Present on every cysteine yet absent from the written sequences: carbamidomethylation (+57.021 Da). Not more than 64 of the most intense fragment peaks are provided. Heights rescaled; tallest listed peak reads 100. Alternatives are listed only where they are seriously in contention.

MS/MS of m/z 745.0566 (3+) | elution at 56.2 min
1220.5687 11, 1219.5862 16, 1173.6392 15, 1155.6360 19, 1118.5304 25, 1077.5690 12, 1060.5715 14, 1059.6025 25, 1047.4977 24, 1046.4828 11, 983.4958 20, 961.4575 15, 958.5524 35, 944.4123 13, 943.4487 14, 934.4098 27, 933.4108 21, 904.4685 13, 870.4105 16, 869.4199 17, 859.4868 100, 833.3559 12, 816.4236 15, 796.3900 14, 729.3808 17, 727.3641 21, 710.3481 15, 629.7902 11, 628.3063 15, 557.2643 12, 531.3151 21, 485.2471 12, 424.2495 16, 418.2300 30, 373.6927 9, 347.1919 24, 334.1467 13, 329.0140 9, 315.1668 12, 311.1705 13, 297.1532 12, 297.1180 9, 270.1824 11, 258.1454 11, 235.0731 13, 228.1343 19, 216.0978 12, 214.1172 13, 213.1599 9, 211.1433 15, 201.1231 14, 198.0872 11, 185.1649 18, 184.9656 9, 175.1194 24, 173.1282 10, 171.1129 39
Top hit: AVGSAQNVSM[+15.9949]VNTVLNTIAAEK, almost certain, 99%
Modifications: oxidation on M10 | Elemental formula: C93H161N27O34S | Calculated monoisotopic mass: 2232.1420 Da | Mass error: +2.7 ppm | Share of listed intensity explained: 56% | Bond coverage: 12 of 21 | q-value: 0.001 | From protein: GS catalytic domain-containing protein (CAUS1442_LOCUS2301, A0A7R9WNK5) | Position in protein: 102-123 | Precursor neutral mass: 2232.148 Da
Fragment annotation: b2 (171.11); TV-CO internal (173.13); VL-CO internal (185.16); NT-H2O internal (198.09); TV internal (201.12); VL internal (213.16); NV internal (214.12); NT internal (216.10); b3 (228.13); SM[+15.9949] internal (235.07); y2-H2O (258.15); b4-H2O (297.15); b4 (315.17); y3 (347.19); y4 (418.23); y5 (531.32); b7 (628.31); b8-NH3 (710.35); b8 (727.36); y7-NH3 (729.38); b9-H2O (796.39); y8 (859.49); b10-NH3 (944.41); y9 (958.55); y10 (1059.60); y11-H2O (1155.64); y11 (1173.64)

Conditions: Derived from Craspedostauros australis. Recorded for this sample: material: frustule (cell wall) extract. Peptides were generated by digestion with trypsin. What were the spectra measured on? Q Exactive HF.